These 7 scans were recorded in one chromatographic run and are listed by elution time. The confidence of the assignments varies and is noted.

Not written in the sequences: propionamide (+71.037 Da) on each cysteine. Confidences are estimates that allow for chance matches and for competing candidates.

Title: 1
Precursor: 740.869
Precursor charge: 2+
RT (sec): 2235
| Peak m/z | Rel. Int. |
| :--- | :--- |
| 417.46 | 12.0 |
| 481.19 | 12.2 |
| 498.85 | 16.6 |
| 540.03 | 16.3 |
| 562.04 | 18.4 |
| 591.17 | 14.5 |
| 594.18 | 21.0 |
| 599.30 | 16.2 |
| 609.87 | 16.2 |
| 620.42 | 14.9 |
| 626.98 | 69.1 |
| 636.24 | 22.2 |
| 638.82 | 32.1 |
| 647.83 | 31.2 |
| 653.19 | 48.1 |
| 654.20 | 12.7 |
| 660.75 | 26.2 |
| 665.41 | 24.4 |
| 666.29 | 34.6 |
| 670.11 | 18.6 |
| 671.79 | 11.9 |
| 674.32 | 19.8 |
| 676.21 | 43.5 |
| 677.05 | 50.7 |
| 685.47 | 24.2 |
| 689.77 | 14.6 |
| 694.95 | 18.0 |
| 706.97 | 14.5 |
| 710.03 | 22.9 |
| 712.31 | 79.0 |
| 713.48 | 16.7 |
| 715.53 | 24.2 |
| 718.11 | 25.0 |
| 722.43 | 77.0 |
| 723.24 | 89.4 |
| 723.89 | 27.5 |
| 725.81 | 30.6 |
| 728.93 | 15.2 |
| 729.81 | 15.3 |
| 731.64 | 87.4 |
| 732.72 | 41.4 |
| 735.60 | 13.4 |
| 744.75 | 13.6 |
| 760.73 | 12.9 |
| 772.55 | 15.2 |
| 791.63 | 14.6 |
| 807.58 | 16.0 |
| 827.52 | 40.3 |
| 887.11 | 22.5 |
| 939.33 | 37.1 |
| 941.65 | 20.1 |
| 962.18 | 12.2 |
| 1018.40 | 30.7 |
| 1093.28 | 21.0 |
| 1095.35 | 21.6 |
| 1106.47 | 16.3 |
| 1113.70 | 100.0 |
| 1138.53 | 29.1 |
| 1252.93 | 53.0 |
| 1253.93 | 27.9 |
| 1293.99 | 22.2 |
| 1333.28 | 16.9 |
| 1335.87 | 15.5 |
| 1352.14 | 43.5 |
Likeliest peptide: KVAYLHDNGDYGK as its M+1 isotope
P(correct): 0.99
Identified fragments:
  626.98 y11++
  636.24 y6-NH3
  638.82 b11++
  653.19 y6
  654.20 y6 M+1
  676.21 y12++
  712.31 b6
  713.48 b6 M+1
  731.64 parent-H2O++
  827.52 b7
  941.65 b8
  1018.40 y9
  1113.70 b10

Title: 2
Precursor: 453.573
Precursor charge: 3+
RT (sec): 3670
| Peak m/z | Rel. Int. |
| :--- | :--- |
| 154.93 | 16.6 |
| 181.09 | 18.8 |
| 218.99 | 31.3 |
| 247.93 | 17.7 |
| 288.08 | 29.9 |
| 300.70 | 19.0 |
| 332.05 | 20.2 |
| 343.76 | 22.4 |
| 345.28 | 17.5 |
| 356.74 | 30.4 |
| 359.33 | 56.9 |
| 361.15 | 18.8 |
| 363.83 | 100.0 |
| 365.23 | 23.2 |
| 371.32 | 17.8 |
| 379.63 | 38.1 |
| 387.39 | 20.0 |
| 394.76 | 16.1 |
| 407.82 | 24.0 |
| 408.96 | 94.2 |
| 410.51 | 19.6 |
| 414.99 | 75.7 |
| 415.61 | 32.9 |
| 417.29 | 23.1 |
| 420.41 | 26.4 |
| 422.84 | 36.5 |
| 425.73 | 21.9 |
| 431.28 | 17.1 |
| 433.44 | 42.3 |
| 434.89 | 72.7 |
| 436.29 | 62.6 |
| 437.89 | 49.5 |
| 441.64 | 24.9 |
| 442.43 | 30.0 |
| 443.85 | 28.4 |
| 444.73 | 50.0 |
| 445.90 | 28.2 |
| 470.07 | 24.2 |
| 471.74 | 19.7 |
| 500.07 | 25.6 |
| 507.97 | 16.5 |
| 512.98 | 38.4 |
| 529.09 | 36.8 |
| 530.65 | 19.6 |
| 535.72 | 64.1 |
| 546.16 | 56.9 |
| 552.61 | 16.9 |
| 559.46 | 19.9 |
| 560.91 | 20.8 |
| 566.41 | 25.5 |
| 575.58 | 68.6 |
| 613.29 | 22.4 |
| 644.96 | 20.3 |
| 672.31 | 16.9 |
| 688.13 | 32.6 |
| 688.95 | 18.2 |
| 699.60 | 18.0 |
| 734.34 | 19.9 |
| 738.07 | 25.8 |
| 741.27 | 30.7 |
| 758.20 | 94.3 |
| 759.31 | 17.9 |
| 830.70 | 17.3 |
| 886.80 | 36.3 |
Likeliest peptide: INSAADDAAGLAIR as its M+1 isotope
P(correct): 0.75
Identified fragments:
  288.08 y2
  300.70 y6++
  359.33 y3
  379.63 b8++
  414.99 b9++
  443.85 b10++
  500.07 b11++
  529.09 y5
  535.72 b12++
  758.20 b8
  759.31 b8 M+1

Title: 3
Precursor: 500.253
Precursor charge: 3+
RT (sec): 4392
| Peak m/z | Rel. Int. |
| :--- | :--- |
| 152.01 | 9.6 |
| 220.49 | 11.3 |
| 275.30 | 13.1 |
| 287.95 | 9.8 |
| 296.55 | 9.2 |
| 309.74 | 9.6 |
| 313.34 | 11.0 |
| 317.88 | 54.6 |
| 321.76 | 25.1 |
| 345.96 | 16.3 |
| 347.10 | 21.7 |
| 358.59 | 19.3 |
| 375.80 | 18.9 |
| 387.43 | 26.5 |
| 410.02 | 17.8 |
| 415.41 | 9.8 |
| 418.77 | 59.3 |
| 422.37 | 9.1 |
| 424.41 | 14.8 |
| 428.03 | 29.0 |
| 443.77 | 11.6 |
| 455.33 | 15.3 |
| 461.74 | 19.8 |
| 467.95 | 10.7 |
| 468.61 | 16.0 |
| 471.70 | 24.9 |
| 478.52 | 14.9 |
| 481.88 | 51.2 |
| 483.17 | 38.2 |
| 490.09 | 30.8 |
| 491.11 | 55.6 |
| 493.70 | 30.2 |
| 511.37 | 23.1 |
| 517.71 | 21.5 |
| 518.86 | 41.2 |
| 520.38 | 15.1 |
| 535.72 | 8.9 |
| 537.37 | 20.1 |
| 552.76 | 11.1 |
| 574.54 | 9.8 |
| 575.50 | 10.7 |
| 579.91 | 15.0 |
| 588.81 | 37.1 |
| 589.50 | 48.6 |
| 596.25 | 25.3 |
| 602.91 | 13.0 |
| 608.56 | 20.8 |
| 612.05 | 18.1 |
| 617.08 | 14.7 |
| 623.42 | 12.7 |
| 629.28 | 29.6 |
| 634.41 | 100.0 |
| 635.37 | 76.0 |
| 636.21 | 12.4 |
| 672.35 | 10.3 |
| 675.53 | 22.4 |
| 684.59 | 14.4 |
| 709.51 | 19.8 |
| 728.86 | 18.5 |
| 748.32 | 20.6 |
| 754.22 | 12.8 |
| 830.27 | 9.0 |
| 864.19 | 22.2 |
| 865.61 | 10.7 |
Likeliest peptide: FCADKDLPLNYK as its M+1 isotope
P(correct): 0.99
Identified fragments:
  490.09 b4-H2O
  493.70 parent-H2O+++
  588.81 y10++
  634.41 y5
  864.19 b7

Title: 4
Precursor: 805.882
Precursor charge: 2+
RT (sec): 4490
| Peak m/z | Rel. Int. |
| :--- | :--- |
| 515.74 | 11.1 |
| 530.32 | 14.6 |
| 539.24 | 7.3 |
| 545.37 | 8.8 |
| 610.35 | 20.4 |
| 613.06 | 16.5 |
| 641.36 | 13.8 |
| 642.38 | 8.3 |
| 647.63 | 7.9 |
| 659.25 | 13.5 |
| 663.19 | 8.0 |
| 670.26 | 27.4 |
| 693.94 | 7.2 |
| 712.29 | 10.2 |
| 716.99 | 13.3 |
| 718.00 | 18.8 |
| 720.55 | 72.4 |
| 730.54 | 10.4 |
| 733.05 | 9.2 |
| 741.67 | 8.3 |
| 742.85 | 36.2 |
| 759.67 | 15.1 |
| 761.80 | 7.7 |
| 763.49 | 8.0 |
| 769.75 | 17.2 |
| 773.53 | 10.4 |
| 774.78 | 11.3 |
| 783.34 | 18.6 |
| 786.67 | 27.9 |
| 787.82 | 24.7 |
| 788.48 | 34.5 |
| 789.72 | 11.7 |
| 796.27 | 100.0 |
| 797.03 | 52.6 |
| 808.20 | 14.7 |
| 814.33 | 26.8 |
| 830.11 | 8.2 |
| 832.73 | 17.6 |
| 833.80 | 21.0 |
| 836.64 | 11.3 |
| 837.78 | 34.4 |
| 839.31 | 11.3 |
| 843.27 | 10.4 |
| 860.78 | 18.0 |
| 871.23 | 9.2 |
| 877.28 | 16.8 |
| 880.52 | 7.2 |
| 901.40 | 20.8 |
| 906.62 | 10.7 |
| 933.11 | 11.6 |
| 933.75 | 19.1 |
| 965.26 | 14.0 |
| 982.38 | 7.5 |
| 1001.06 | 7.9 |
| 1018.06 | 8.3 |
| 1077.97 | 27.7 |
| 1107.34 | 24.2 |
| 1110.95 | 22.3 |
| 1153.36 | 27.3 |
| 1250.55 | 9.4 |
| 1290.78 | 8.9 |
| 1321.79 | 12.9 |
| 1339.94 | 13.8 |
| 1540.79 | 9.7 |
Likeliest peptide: GLTGGFGSHSVCGGFR as its M+1 isotope
P(correct): 0.99
Identified fragments:
  539.24 y10++
  610.35 y5
  613.06 y11++
  641.36 y12++
  659.25 b8-H2O
  720.55 y14++
  814.33 b9
  901.40 b10
  982.38 b11-H2O

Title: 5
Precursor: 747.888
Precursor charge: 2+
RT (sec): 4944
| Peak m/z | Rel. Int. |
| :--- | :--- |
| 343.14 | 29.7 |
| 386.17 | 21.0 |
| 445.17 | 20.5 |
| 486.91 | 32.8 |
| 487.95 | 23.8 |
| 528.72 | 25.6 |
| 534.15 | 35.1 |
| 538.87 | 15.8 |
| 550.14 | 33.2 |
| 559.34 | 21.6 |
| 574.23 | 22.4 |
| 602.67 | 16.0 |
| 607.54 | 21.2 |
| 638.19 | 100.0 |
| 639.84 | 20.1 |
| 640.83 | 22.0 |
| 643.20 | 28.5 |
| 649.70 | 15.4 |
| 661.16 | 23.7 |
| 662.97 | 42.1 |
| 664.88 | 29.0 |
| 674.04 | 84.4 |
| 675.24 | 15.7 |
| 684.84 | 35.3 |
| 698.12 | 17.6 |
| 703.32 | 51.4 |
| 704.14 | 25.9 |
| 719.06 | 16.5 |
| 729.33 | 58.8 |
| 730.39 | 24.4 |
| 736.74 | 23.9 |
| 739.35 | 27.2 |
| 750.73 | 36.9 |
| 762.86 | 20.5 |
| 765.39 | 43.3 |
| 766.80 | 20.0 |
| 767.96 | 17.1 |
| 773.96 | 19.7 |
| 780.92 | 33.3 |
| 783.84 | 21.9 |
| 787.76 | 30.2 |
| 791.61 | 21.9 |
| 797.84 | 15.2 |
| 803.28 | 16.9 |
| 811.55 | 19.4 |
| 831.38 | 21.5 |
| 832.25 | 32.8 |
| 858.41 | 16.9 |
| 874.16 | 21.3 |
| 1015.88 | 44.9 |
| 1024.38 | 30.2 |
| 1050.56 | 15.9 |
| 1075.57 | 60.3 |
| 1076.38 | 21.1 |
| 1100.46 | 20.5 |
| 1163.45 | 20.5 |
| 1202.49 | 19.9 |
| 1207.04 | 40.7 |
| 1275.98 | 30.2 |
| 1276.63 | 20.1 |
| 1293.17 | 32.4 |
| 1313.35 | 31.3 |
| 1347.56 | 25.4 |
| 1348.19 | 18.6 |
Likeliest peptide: FAAEMLKEEINAK as its M+1 isotope
P(correct): 0.99
Identified fragments:
  445.17 y4
  550.14 b5
  574.23 y5
  638.19 y11++
  674.04 y12++
  703.32 y6
  704.14 y6 M+1
  831.38 y7
  1075.57 y9
  1076.38 y9 M+1
  1276.63 b11
  1347.56 b12

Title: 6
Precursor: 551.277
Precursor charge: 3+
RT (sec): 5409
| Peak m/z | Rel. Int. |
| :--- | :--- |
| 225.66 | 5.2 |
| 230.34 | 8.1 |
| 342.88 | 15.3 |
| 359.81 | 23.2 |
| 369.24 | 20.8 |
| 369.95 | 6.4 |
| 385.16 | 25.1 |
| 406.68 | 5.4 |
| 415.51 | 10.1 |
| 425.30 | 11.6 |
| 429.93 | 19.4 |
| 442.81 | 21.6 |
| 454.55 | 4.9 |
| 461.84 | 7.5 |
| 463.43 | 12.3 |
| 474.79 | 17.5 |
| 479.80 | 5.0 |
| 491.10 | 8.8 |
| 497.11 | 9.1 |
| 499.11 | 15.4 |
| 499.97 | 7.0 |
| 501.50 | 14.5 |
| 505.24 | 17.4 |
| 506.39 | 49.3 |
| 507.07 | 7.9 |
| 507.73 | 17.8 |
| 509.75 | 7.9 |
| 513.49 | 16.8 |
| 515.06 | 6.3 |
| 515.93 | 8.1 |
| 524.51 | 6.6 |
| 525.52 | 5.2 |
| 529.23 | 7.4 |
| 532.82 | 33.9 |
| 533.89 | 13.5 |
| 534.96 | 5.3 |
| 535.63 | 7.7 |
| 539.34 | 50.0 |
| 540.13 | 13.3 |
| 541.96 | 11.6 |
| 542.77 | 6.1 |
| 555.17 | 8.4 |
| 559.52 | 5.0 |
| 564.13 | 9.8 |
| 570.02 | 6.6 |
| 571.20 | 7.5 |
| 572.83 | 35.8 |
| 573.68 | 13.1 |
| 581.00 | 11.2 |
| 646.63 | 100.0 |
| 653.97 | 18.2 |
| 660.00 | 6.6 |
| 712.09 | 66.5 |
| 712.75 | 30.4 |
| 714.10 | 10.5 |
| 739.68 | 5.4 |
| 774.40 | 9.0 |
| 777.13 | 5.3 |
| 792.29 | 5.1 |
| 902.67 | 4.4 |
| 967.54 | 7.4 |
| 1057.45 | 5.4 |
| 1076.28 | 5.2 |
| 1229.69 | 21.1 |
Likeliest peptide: NNMFFIDARPAAAGR as its M+1 isotope
P(correct): 0.95
Identified fragments:
  385.16 y8++
  442.81 y9++
  499.11 y10++
  555.17 b9++
  572.83 y11++
  646.63 y12++
  712.09 y13++

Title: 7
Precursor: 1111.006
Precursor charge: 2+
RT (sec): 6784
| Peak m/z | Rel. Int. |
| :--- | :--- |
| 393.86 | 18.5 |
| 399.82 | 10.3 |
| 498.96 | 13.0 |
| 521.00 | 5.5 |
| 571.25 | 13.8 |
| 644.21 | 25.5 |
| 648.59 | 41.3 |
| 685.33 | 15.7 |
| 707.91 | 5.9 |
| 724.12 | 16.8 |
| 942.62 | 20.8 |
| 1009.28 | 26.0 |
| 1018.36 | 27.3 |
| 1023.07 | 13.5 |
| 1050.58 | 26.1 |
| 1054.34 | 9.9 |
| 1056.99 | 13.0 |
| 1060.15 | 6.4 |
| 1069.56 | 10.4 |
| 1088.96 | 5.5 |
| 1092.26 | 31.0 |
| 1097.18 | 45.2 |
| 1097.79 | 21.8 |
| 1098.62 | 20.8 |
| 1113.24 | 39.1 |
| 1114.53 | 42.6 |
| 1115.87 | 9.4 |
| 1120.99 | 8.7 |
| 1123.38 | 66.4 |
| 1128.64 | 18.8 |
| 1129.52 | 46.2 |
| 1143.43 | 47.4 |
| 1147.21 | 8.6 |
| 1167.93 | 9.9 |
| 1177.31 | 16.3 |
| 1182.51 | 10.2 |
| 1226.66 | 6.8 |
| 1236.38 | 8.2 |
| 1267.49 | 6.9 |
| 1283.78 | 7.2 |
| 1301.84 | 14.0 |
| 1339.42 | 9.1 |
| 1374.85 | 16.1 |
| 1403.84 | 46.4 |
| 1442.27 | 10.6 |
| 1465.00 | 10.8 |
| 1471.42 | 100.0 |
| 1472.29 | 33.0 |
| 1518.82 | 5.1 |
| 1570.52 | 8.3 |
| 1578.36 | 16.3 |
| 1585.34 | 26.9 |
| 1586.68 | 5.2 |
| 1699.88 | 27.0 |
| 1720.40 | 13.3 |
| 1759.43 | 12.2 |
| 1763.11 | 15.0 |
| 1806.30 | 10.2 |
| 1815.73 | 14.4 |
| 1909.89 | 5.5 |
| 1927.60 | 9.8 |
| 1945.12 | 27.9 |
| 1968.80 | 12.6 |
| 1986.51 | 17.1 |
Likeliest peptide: SYVNGIDPNYPPFAYMDEK as its M+1 isotope
P(correct): 0.75
Identified fragments:
  521.00 b5
  685.33 y5
  1097.18 y9
  1123.38 b10
  1471.42 y12
  1472.29 y12 M+1
  1518.82 b14-NH3
  1586.68 y13
  1699.88 y14

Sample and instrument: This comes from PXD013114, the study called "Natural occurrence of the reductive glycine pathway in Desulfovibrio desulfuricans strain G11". This sample is of Desulfovibrio falkowii origin. Tests whether Desulfovibrio desulfuricans strain G11 fixes CO2 through the reductive glycine pathway. Label-free proteomes of cells grown autotrophically (H2/CO2/sulphate) were compared with cells grown heterotrophically with added acetate (acetate/H2/CO2/sulphate), in biological replicates; only two heterotrophic runs are in this set. Cell pellets sonicated; 10 µg protein on C18 Empore stage-tip, DTT reduction, alkylation, on-tip trypsin digestion; nanoLC (Magic C18AQ) with LTQ-Orbitrap XL, label-free. Sample details: strain: G11 (DSM 7057); material: cells; medium: heterotrophic (acetate/H2/CO2/sulphate); time: late exponential phase. The digestion used trypsin. Acquired with CID fragmentation. Fragments were measured at unit resolution, so match them within 0.5 m/z.